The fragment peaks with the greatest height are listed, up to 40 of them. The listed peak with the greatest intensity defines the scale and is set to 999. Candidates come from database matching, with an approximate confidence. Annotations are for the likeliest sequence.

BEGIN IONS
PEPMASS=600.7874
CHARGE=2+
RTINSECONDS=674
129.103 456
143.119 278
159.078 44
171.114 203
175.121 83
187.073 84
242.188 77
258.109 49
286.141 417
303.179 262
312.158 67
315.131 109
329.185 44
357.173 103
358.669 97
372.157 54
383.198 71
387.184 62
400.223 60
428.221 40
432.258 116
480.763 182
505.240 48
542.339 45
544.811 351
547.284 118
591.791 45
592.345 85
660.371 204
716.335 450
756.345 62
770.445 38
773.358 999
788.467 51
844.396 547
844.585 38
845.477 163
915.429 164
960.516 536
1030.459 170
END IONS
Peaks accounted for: 773.36 (y7), 844.40 (y8), 716.34 (y6), 286.14 (b3), 143.12 (a2), 303.18 (y2), 171.11 (b2), 1030.46 (y10), 915.43 (y9), 315.13 (internal-DAAG), 358.67 (y6(2+)), 187.07 (internal-DA), 175.12 (y1), 387.18 (y7(2+)), 400.22 (a5), 258.11 (internal-DAA), 505.24 (y4), 159.08 (internal-DA-CO), 428.22 (b5)
Ranked matches:
#1 GLDAAGPNSDQR [secure, 99%]
Formula: C47H77N17O20
Monoisotopic mass: 1199.5531 Da
Error: +6.0 ppm
Share of listed intensity explained: 59%
Bonds covered: 8 of 11
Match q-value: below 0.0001
Measured neutral mass: 1199.560 Da
Order taken from the database: G1-L2, P7-N8, S9-D10
Further peaks fit a co-eluting peptide: LKDGKLDVSAR, 2+, precursor 601.35. Ions: 242.19 (b2), 432.26 (y4), 547.28 (y5), 660.37 (y6), 770.45 (b7), 788.47 (y7), 960.52 (y9)

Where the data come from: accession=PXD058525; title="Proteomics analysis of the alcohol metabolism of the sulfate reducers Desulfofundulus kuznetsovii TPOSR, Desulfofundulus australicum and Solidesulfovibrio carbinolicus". The sample: material: cells; genotype: wild type; treatment: electron donor: methanol; dose: 20 mM; medium: sulfate basal medium with cobalt and vitamin B12; time: mid-exponential phase. Digestion of the proteins employed trypsin. Spectra were acquired by HCD fragmentation; the instrument was Orbitrap Exploris 480.